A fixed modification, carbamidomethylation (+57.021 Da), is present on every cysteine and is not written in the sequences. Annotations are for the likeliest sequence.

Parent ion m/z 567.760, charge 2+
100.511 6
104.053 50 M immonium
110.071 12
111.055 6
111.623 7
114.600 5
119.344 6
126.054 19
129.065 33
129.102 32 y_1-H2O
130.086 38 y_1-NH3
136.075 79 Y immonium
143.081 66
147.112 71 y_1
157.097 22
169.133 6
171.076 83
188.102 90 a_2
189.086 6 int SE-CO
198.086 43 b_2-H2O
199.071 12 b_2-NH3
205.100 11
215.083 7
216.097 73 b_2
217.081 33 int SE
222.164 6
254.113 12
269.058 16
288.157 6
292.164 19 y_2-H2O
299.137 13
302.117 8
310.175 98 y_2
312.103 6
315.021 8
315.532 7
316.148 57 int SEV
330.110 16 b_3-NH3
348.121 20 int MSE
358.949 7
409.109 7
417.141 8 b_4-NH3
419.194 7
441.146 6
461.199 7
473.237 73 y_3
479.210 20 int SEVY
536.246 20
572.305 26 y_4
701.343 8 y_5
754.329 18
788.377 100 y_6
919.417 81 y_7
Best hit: NTMSEVYYK, high, 99%
Intensity explained: 70%; Cleavages seen: 7 of 8; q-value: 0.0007; Protein match: Rab GDP dissociation inhibitor (DASC09_040620, A0AAV5QQ44); Location: 164-172; Measured neutral mass: 1133.505 Da; Peptide ends: one end was not made by the enzyme; Residues the ladder does not order: N1-T2

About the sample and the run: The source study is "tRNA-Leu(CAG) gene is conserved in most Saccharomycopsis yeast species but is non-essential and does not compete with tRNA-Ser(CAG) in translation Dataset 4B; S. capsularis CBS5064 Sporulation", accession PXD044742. Taxonomy: Saccharomycopsis capsularis. Experimental condition: strain: CBS 5064; material: cells; treatment: sporulation conditions; medium: YM agar; time: 24 days at 25 °C. The sample was digested using trypsin. The instrument used was Q Exactive. These are deconvoluted peaks, so an ion of higher charge, the precursor included, can appear at its 1+ m/z.